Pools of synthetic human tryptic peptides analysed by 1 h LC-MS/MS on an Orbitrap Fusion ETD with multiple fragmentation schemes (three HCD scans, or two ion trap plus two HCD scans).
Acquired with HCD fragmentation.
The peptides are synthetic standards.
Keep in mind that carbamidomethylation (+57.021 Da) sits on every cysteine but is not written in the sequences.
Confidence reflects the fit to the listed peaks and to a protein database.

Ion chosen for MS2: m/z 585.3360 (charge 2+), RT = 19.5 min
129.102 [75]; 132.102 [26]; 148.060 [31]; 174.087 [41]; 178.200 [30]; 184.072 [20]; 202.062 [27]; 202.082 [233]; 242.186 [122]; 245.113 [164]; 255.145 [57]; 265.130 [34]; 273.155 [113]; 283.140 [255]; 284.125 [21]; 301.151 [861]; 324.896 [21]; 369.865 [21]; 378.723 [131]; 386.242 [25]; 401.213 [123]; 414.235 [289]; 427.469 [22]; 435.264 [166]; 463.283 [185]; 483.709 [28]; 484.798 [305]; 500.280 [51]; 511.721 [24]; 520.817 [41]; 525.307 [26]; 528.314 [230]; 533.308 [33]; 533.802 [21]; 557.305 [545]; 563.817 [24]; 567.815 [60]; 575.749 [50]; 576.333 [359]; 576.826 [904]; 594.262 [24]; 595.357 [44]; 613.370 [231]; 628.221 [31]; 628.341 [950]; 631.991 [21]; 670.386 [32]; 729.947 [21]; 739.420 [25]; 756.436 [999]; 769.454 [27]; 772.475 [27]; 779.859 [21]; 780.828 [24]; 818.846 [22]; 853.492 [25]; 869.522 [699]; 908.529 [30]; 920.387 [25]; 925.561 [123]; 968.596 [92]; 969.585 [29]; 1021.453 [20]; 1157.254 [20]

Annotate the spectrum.
148.06  y1
245.11  y2
401.21  y3
500.28  y4
557.31  y5
628.34  y6
756.44  y7
378.72  y7++
869.52  y8
435.26  y8++
968.60  y9
484.80  y9++
528.31  y10++
202.08  b2
301.15  b3
414.24  b4
613.37  b6
670.39  b7
769.45  b8
925.56  b9
463.28  b9++
184.07  b2-H2O
283.14  b3-H2O
284.13  b3-NH3
525.31  b5-NH3
595.36  b6-H2O
908.53  b9-NH3
174.09  a2
273.16  a3
386.24  a4
576.33  parent-H2O++
576.83  parent-NH3++
242.19  int. IK

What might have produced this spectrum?
NSVIKAGVRPE
Confidence in the match: secure, 99%
Also possible: none close

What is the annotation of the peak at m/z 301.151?
m/z 301.151 represents b3, namely the first 3 residues (NSV), charge 1+.

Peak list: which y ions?
y1, y2, y3, y4, y5, y6, y7, y8, y9 and y10.

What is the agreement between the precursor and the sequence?
A theoretical m/z of 585.3355 puts the error at +0.9 ppm.

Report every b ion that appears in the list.
b2, b3, b4, b6, b7, b8 and b9.